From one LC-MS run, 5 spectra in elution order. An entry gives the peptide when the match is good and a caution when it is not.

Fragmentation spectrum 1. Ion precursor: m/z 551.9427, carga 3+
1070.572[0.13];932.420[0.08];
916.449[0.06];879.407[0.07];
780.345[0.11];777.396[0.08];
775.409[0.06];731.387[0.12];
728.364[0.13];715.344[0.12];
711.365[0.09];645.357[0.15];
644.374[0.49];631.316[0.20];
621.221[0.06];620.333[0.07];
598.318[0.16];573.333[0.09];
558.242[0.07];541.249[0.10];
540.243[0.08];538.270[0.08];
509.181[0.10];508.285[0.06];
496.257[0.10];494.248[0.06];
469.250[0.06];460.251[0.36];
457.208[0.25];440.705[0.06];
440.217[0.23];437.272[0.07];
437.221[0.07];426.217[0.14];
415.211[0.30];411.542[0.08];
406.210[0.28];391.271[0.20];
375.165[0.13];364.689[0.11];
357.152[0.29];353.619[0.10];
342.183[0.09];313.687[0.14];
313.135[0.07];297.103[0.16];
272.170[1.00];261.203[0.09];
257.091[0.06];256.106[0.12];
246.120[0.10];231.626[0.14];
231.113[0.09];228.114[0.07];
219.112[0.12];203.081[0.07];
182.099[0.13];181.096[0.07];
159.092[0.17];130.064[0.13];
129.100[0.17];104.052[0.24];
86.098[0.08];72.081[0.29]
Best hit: GPSHQAAMVMALTSPR - 85%
Error: -3.9 ppm
Termini: one end was not made by the enzyme
Stretches of unproven order: G1-M8, T13-S14, P15-R16
Assigned peaks:
1070.572[0.13] [unassigned];932.420[0.08] [unassigned];
916.449[0.06] [unassigned];879.407[0.07] [b9];
780.345[0.11] [b8];777.396[0.08] [unassigned];
775.409[0.06] [y7];731.387[0.12] [unassigned];
728.364[0.13] [unassigned];715.344[0.12] [unassigned];
711.365[0.09] [unassigned];645.357[0.15] [unassigned];
644.374[0.49] [y6];631.316[0.20] [unassigned];
621.221[0.06] [unassigned];620.333[0.07] [unassigned];
598.318[0.16] [unassigned];573.333[0.09] [y5];
558.242[0.07] [unassigned];541.249[0.10] [b11^2];
540.243[0.08] [unassigned];538.270[0.08] [unassigned];
509.181[0.10] [unassigned];508.285[0.06] [unassigned];
496.257[0.10] [unassigned];494.248[0.06] [unassigned];
469.250[0.06] [unassigned];460.251[0.36] [y4];
457.208[0.25] [unassigned];440.705[0.06] [unassigned];
440.217[0.23] [b9^2];437.272[0.07] [unassigned];
437.221[0.07] [unassigned];426.217[0.14] [unassigned];
415.211[0.30] [unassigned];411.542[0.08] [unassigned];
406.210[0.28] [unassigned];391.271[0.20] [unassigned];
375.165[0.13] [unassigned];364.689[0.11] [unassigned];
357.152[0.29] [unassigned];353.619[0.10] [unassigned];
342.183[0.09] [y3-NH3];313.687[0.14] [y6-H2O^2];
313.135[0.07] [unassigned];297.103[0.16] [unassigned];
272.170[1.00] [y2];261.203[0.09] [unassigned];
257.091[0.06] [unassigned];256.106[0.12] [unassigned];
246.120[0.10] [unassigned];231.626[0.14] [unassigned];
231.113[0.09] [unassigned];228.114[0.07] [unassigned];
219.112[0.12] [unassigned];203.081[0.07] [unassigned];
182.099[0.13] [unassigned];181.096[0.07] [unassigned];
159.092[0.17] [unassigned];130.064[0.13] [unassigned];
129.100[0.17] [unassigned];104.052[0.24] [imm M];
86.098[0.08] [imm L/I];72.081[0.29] [imm V]

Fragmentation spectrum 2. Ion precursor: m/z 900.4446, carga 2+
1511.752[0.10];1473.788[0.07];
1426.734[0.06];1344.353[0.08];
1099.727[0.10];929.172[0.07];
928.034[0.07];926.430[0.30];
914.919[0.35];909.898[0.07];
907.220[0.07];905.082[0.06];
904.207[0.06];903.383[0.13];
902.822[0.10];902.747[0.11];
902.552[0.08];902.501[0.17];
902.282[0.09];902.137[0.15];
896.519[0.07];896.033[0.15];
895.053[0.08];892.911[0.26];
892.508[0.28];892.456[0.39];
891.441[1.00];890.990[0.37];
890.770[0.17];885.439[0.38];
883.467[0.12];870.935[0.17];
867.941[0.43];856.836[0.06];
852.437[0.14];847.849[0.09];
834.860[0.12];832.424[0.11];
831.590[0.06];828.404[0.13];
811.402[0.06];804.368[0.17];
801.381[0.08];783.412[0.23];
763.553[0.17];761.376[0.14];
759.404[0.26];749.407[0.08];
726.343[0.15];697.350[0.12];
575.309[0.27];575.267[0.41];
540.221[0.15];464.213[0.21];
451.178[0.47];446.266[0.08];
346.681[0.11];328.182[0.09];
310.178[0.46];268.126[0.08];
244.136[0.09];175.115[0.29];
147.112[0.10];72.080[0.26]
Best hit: EALQPIHDLADEAISR, carrying a sodium ion in place of a proton (+21.982 Da) at an undetermined site - 40%
Assigned peaks:
1511.752[0.10] [unassigned];1473.788[0.07] [unassigned];
1426.734[0.06] [unassigned];1344.353[0.08] [unassigned];
1099.727[0.10] [unassigned];929.172[0.07] [unassigned];
928.034[0.07] [unassigned];926.430[0.30] [b8];
914.919[0.35] [unassigned];909.898[0.07] [unassigned];
907.220[0.07] [unassigned];905.082[0.06] [unassigned];
904.207[0.06] [unassigned];903.383[0.13] [unassigned];
902.822[0.10] [unassigned];902.747[0.11] [unassigned];
902.552[0.08] [unassigned];902.501[0.17] [unassigned];
902.282[0.09] [unassigned];902.137[0.15] [unassigned];
896.519[0.07] [unassigned];896.033[0.15] [unassigned];
895.053[0.08] [unassigned];892.911[0.26] [unassigned];
892.508[0.28] [unassigned];892.456[0.39] [unassigned];
891.441[1.00] [parent-H2O^2];890.990[0.37] [unassigned];
890.770[0.17] [unassigned];885.439[0.38] [unassigned];
883.467[0.12] [unassigned];870.935[0.17] [unassigned];
867.941[0.43] [unassigned];856.836[0.06] [unassigned];
852.437[0.14] [unassigned];847.849[0.09] [unassigned];
834.860[0.12] [unassigned];832.424[0.11] [unassigned];
831.590[0.06] [unassigned];828.404[0.13] [unassigned];
811.402[0.06] [b7];804.368[0.17] [b15-H2O^2];
801.381[0.08] [unassigned];783.412[0.23] [a7];
763.553[0.17] [unassigned];761.376[0.14] [y7];
759.404[0.26] [unassigned];749.407[0.08] [unassigned];
726.343[0.15] [unassigned];697.350[0.12] [unassigned];
575.309[0.27] [y5];575.267[0.41] [unassigned];
540.221[0.15] [unassigned];464.213[0.21] [b4];
451.178[0.47] [unassigned];446.266[0.08] [y4];
346.681[0.11] [unassigned];328.182[0.09] [unassigned];
310.178[0.46] [unassigned];268.126[0.08] [unassigned];
244.136[0.09] [y2-H2O];175.115[0.29] [y1];
147.112[0.10] [unassigned];72.080[0.26] [unassigned]

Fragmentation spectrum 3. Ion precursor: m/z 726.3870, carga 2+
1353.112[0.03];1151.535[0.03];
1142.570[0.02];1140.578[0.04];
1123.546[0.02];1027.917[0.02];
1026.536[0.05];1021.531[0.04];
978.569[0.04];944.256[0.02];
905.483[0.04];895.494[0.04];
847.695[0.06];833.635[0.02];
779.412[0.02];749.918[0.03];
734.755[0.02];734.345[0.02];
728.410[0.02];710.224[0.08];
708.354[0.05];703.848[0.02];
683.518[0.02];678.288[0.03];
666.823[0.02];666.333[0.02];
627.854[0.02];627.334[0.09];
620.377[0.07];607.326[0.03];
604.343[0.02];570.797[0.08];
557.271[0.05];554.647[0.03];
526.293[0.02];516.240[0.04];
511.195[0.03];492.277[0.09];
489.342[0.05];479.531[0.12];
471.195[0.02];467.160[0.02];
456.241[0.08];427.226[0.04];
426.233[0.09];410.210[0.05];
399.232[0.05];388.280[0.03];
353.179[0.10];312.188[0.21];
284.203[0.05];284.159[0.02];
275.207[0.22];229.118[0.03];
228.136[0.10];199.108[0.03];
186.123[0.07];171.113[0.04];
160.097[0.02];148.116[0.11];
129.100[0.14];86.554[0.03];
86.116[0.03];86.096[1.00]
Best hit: (fo)-GILNMFQMTIKK - 85%
Error: -5.6 ppm
Stretches of unproven order: G1-I2, F6-Q7, T9-I10
Assigned peaks:
1353.112[0.03] [unassigned];1151.535[0.03] [unassigned];
1142.570[0.02] [unassigned];1140.578[0.04] [y9];
1123.546[0.02] [y9-NH3];1027.917[0.02] [unassigned];
1026.536[0.05] [y8];1021.531[0.04] [unassigned];
978.569[0.04] [unassigned];944.256[0.02] [unassigned];
905.483[0.04] [unassigned];895.494[0.04] [y7];
847.695[0.06] [unassigned];833.635[0.02] [unassigned];
779.412[0.02] [unassigned];749.918[0.03] [unassigned];
734.755[0.02] [unassigned];734.345[0.02] [unassigned];
728.410[0.02] [unassigned];710.224[0.08] [unassigned];
708.354[0.05] [unassigned];703.848[0.02] [unassigned];
683.518[0.02] [unassigned];678.288[0.03] [unassigned];
666.823[0.02] [unassigned];666.333[0.02] [unassigned];
627.854[0.02] [unassigned];627.334[0.09] [y10^2];
620.377[0.07] [y5];607.326[0.03] [unassigned];
604.343[0.02] [unassigned];570.797[0.08] [y9^2];
557.271[0.05] [b5];554.647[0.03] [unassigned];
526.293[0.02] [unassigned];516.240[0.04] [unassigned];
511.195[0.03] [unassigned];492.277[0.09] [unassigned];
489.342[0.05] [y4];479.531[0.12] [unassigned];
471.195[0.02] [unassigned];467.160[0.02] [unassigned];
456.241[0.08] [unassigned];427.226[0.04] [unassigned];
426.233[0.09] [b4];410.210[0.05] [unassigned];
399.232[0.05] [unassigned];388.280[0.03] [unassigned];
353.179[0.10] [unassigned];312.188[0.21] [b3];
284.203[0.05] [unassigned];284.159[0.02] [unassigned];
275.207[0.22] [y2];229.118[0.03] [unassigned];
228.136[0.10] [unassigned];199.108[0.03] [b2];
186.123[0.07] [unassigned];171.113[0.04] [a2];
160.097[0.02] [unassigned];148.116[0.11] [unassigned];
129.100[0.14] [y1-H2O];86.554[0.03] [unassigned];
86.116[0.03] [unassigned];86.096[1.00] [imm L/I]

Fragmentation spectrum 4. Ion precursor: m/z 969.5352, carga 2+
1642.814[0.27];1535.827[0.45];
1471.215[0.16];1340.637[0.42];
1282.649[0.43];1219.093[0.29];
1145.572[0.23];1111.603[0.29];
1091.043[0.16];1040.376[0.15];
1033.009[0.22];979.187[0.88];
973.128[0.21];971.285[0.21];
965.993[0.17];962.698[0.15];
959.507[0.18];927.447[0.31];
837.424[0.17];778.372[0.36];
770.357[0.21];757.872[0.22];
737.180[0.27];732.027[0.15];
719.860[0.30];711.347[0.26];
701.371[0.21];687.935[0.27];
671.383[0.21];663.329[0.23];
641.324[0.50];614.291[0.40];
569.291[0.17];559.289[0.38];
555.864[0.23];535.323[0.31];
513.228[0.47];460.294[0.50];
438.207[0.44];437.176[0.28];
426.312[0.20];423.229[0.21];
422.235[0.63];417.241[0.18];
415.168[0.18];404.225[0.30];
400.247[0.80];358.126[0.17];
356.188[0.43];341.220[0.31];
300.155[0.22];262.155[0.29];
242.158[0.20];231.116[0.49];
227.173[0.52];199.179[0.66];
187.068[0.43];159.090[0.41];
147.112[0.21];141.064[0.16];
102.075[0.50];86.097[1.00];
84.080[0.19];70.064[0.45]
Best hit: unknown

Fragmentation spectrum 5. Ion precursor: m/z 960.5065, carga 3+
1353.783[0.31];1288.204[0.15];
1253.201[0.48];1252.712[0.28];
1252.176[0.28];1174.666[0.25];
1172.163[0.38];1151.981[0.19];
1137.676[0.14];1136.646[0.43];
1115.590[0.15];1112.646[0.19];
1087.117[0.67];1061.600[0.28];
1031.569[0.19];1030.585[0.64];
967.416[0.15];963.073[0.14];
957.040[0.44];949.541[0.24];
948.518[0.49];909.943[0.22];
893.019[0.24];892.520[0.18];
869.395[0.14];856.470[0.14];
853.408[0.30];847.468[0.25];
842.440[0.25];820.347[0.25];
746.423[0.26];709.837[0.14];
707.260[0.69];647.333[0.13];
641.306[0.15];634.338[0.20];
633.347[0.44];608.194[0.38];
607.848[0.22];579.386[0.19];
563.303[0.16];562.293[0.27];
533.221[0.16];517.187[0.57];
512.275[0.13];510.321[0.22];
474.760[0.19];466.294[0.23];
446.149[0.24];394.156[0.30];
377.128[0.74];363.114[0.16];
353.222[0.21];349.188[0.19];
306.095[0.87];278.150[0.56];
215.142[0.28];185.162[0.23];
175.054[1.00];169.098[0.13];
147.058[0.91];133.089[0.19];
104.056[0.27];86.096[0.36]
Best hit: (carb)-MMAC(cam)AVIFETRPALALITTIANVAMK - 90%
Error: +1.2 ppm
Stretches of unproven order: T10-A15, N22-V23, M25-K26
Assigned peaks:
1353.783[0.31] [unassigned];1288.204[0.15] [unassigned];
1253.201[0.48] [unassigned];1252.712[0.28] [unassigned];
1252.176[0.28] [y23^2];1174.666[0.25] [y11];
1172.163[0.38] [y22^2];1151.981[0.19] [unassigned];
1137.676[0.14] [unassigned];1136.646[0.43] [y21^2];
1115.590[0.15] [b20-NH3^2];1112.646[0.19] [unassigned];
1087.117[0.67] [y20^2];1061.600[0.28] [y10];
1031.569[0.19] [unassigned];1030.585[0.64] [y19^2];
967.416[0.15] [b8];963.073[0.14] [unassigned];
957.040[0.44] [y18^2];949.541[0.24] [unassigned];
948.518[0.49] [y9];909.943[0.22] [b16^2];
893.019[0.24] [y17^2+i];892.520[0.18] [y17^2];
869.395[0.14] [unassigned];856.470[0.14] [unassigned];
853.408[0.30] [b15^2];847.468[0.25] [y8];
842.440[0.25] [unassigned];820.347[0.25] [b7];
746.423[0.26] [y7];709.837[0.14] [unassigned];
707.260[0.69] [b6];647.333[0.13] [unassigned];
641.306[0.15] [unassigned];634.338[0.20] [unassigned];
633.347[0.44] [y6];608.194[0.38] [b5];
607.848[0.22] [unassigned];579.386[0.19] [internal PALALI];
563.303[0.16] [unassigned];562.293[0.27] [y5];
533.221[0.16] [unassigned];517.187[0.57] [unassigned];
512.275[0.13] [unassigned];510.321[0.22] [unassigned];
474.760[0.19] [y9^2];466.294[0.23] [unassigned];
446.149[0.24] [unassigned];394.156[0.30] [unassigned];
377.128[0.74] [b3];363.114[0.16] [internal MAC(cam)];
353.222[0.21] [unassigned];349.188[0.19] [y3];
306.095[0.87] [b2];278.150[0.56] [y2];
215.142[0.28] [unassigned];185.162[0.23] [unassigned];
175.054[1.00] [b1];169.098[0.13] [internal PA];
147.058[0.91] [a1];133.089[0.19] [unassigned];
104.056[0.27] [unassigned];86.096[0.36] [imm L/I]

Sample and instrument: Digestion enzyme: trypsin. Dissociation method: CID.